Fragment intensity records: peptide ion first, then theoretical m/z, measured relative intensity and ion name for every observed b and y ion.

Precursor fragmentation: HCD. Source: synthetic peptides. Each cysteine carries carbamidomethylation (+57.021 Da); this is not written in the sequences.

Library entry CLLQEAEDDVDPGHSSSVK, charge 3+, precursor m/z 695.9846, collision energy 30
147.113 220 [y1]
246.181 110 [y2]
274.122 520 [b2]
322.672 30 [y6^2]
387.206 280 [b3]
399.709 470 [y8^2]
420.245 40 [y4]
506.757 30 [y10^2]
507.277 100 [y5]
515.265 30 [b4]
644.307 90 [b5]
686.305 40 [y13^2]
701.358 120 [y7]
721.823 140 [y14^2]
786.345 150 [y15^2]
798.410 1000 [y8]
850.374 40 [y16^2]
906.916 240 [y17^2]
913.437 280 [y9]
1012.506 80 [y10]
1074.441 40 [b9]
1127.533 40 [y11]
1242.560 80 [y12]

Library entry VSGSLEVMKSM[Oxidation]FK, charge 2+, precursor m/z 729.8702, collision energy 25
147.113 220 [y1]
187.108 220 [b2]
294.181 140 [y2]
331.161 190 [b4]
441.217 120 [y3]
444.245 120 [b5]
508.251 100 [y8^2]
528.249 490 [y4]
564.793 110 [y9^2]
573.288 330 [b6]
608.309 240 [y10^2]
636.820 780 [y11^2]
656.344 470 [y5]
672.356 250 [b7]
680.336 1000 [y12^2]
787.384 630 [y6]
803.397 200 [b8]
886.453 540 [y7]
931.492 90 [b9]
1015.495 740 [y8]
1018.524 140 [b10]
1128.579 190 [y9]
1165.559 90 [b11]
1215.611 50 [y10]
1272.633 130 [y11]
1312.628 120 [b12]
1359.665 40 [y12]

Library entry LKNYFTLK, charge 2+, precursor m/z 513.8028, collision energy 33
147.113 230 [y1]
242.186 150 [b2]
260.197 120 [y2]
356.229 60 [b3]
361.245 200 [y3]
457.261 340 [y7^2]
508.313 180 [y4]
519.293 10 [b4]
666.361 10 [b5]
671.376 220 [y5]
767.409 110 [b6]
785.419 1000 [y6]
880.493 20 [b7]
913.514 180 [y7]

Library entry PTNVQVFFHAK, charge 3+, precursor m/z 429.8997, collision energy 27
147.113 130 [y1]
199.108 50 [b2]
218.150 100 [y2]
251.642 40 [y4^2]
313.151 390 [b3]
325.176 230 [y5^2]
355.209 310 [y3]
374.711 50 [y6^2]
412.219 560 [b4]
502.277 560 [y4]
540.278 460 [b5]
545.296 20 [y9^2]
595.819 50 [y10^2]
639.346 170 [b6]
649.346 1000 [y5]
748.414 490 [y6]
876.473 60 [y7]

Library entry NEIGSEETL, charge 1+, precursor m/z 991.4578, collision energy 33
132.102 30 [y1]
233.150 120 [y2]
244.093 1000 [b2]
357.177 430 [b3]
362.192 30 [y3]
414.198 140 [b4]
501.230 70 [b5]
630.273 80 [b6]
635.288 30 [y6]
748.372 70 [y7]
759.316 60 [b7]

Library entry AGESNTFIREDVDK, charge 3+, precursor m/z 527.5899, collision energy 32
129.066 280 [b2]
147.113 230 [y1]
258.108 70 [b3]
262.140 270 [y2]
345.140 20 [b4]
361.208 210 [y3]
381.193 50 [y6^2]
437.735 80 [y7^2]
476.235 50 [y4]
511.269 170 [y8^2]
561.793 170 [y9^2]
605.278 30 [y5]
618.815 240 [y10^2]
662.331 1000 [y11^2]
726.852 380 [y12^2]
755.363 890 [y13^2]
761.379 90 [y6]
874.463 80 [y7]
976.485 40 [b9]
1021.531 90 [y8]
1122.579 50 [y9]
1236.622 10 [y10]
1323.654 20 [y11]

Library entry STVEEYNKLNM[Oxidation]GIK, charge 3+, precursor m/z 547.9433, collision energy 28
147.113 90 [y1]
159.113 10 [y3^2]
189.087 250 [b2]
260.197 20 [y2]
288.155 20 [b3]
317.218 20 [y3]
410.241 20 [y7^2]
417.198 10 [b4]
467.263 30 [y8^2]
476.225 30 [b8^2]
548.795 150 [y9^2]
578.297 80 [y5]
613.316 340 [y10^2]
677.837 760 [y11^2]
691.381 90 [y6]
727.371 1000 [y12^2]
777.895 80 [y13^2]
819.476 30 [y7]
933.519 30 [y8]
1225.625 20 [y10]

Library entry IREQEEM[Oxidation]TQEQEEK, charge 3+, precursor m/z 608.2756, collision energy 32
147.113 270 [y1]
264.150 30 [b4^2]
270.192 190 [b2]
276.155 360 [y2]
328.672 100 [b5^2]
393.193 180 [b6^2]
395.682 40 [y6^2]
399.235 110 [b3]
405.198 170 [y3]
446.206 70 [y7^2]
466.711 110 [b7^2]
517.235 140 [b8^2]
519.724 40 [y8^2]
527.294 520 [b4]
533.257 270 [y4]
581.264 540 [b9^2]
645.785 50 [b10^2]
656.336 830 [b5]
662.299 860 [y5]
774.336 130 [b12^2]
785.379 1000 [b6]
790.358 480 [y6]
855.368 20 [y13^2]
891.405 720 [y7]
932.414 260 [b7]
1033.462 90 [b8]
1038.441 140 [y8]
1161.521 30 [b9]
1167.483 20 [y9]
1290.563 20 [b10]

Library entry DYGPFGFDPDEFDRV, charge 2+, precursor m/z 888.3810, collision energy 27
274.187 100 [y2]
279.098 90 [b2]
336.119 80 [b3]
389.214 70 [y3]
433.172 60 [b4]
536.283 120 [y4]
580.240 130 [b5]
637.262 100 [b6]
665.325 100 [y5]
672.299 30 [y11^2]
720.825 800 [y12^2]
749.336 860 [y13^2]
780.352 40 [y6]
784.330 110 [b7]
829.842 30 [b14^2]
830.868 30 [y14^2]
877.405 1000 [y7]
899.357 80 [b8]
992.432 520 [y8]
1139.500 260 [y9]
1196.522 510 [y10]
1343.590 130 [y11]
1440.643 60 [y12]
1497.664 60 [y13]

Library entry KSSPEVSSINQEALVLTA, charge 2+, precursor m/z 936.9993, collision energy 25
191.103 220 [y2]
303.166 60 [b3]
304.187 190 [y3]
403.255 50 [y4]
529.262 80 [b5]
628.330 210 [b6]
643.815 190 [b12^2]
679.333 1000 [b13^2]
715.362 70 [b7]
735.875 960 [b14^2]
785.410 940 [b15^2]
841.952 330 [b16^2]
892.475 480 [b17^2]
915.478 210 [b9]
1157.580 50 [b11]
1357.659 120 [b13]
1470.743 80 [b14]

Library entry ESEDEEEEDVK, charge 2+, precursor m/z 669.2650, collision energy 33
147.113 590 [y1]
217.082 550 [b2]
246.181 1000 [y2]
361.208 380 [y3]
490.251 440 [y4]
619.293 590 [y5]
748.336 620 [y6]
877.379 400 [y7]
992.405 700 [y8]
1121.448 200 [y9]

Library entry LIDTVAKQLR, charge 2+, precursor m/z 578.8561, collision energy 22
175.119 150 [y1]
227.175 290 [b2]
288.203 50 [y2]
342.202 160 [b3]
408.259 400 [y7^2]
416.262 180 [y3]
443.250 150 [b4]
465.772 1000 [y8^2]
522.314 220 [y9^2]
542.318 150 [b5]
544.357 230 [y4]
613.356 60 [b6]
615.394 740 [y5]
714.462 170 [y6]
815.510 190 [y7]
930.537 770 [y8]

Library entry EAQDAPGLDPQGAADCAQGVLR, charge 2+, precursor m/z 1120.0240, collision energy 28
175.119 60 [y1]
201.087 10 [b2]
288.203 50 [y2]
329.146 30 [b3]
444.173 50 [b4]
444.293 70 [y4]
515.210 120 [b5]
572.352 40 [y5]
643.389 30 [y6]
669.284 10 [b7]
671.830 170 [y13^2]
782.368 50 [b8]
803.419 140 [y7]
862.923 990 [y17^2]
897.395 40 [b9]
898.441 150 [y18^2]
918.446 100 [y8]
989.483 130 [y9]
1060.520 50 [y10]
1117.542 180 [y11]
1245.600 20 [y12]
1250.565 10 [b13]
1342.653 1000 [y13]
1457.680 230 [y14]
1570.764 10 [y15]
1627.786 40 [y16]
1724.839 300 [y17]
1795.876 20 [y18]

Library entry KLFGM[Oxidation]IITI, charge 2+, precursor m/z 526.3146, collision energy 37
132.102 590 [y1]
233.150 1000 [y2]
242.186 60 [b2]
297.159 130 [b5^2]
389.255 60 [b3]
446.276 220 [b4]
460.767 20 [b8^2]
593.312 490 [b5]
663.375 10 [y6]
706.396 680 [b6]
819.480 130 [b7]
920.527 30 [b8]